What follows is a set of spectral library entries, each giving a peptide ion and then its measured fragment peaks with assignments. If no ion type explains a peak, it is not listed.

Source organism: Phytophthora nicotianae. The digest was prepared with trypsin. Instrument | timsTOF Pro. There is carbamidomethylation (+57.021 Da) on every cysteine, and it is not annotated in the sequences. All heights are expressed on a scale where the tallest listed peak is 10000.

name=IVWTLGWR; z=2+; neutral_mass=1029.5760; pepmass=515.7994
399.233 ... 110 "b3" | 409.723 ... 124 "y6(2+)" | 418.222 ... 508 "y3" | 531.308 ... 1367 "y4" | 632.355 ... 2778 "y5" | 800.420 ... 663 "y6-18"
818.432 ... 10000 "y6" | 900.469 ... 150 "y7-17" | 917.507 ... 1356 "y7"
ID confidence: 99%